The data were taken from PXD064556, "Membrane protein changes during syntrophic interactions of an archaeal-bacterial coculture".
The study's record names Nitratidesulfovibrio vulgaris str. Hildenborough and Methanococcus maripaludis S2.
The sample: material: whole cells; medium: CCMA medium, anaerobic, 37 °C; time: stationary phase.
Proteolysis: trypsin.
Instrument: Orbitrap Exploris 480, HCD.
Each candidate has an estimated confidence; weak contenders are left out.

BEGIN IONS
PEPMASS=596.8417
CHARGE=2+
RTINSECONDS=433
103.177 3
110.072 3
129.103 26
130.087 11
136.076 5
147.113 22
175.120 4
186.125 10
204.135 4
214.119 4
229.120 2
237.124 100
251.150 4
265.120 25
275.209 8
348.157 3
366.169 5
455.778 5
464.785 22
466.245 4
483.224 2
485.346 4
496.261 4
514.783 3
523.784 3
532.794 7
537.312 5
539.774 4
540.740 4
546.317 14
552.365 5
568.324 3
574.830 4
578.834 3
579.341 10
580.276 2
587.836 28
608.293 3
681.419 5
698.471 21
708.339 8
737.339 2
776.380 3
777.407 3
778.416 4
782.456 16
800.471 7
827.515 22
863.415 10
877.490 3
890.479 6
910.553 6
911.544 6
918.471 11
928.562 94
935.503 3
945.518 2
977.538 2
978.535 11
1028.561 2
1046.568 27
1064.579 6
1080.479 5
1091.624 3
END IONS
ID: TYTEGRPIKK
Confidence: confident, 99%
Competing matches: -
Modified residues: none
Molecular formula: C53H89N15O16
Monoisotopic mass: 1191.6612 Da
Mass error: +6.4 ppm
Organism: Nitratidesulfovibrio vulgaris
Precursor neutral mass: 1191.669 Da
Order not fixed by the main ion series: G5-R6, P7-I8
Annotated peaks:
| m/z | ion |
|---|---|
| 147.11 | y1 |
| 275.21 | y2 |
| 485.35 | y4 |
| 698.47 | y6 |
| 827.52 | y7 |
| 928.56 | y8 |
| 464.79 | y8^2 |
| 1091.62 | y9 |
| 546.32 | y9^2 |
| 265.12 | b2 |
| 366.17 | b3 |
| 708.34 | b6 |
| 918.47 | b8 |
| 1046.57 | b9 |
| 523.78 | b9^2 |
| 129.10 | y1-18 |
| 130.09 | y1-17 |
| 910.55 | y8-18 |
| 911.54 | y8-17 |
| 455.78 | y8-18^2 |
| 537.31 | y9-18^2 |
| 348.16 | b3-18 |
| 1028.56 | b9-18 |
| 514.78 | b9-18^2 |
| 237.12 | a2 |
| 890.48 | a8 |
| 587.84 | precursor-18^2 |
| 136.08 | imm(Y) |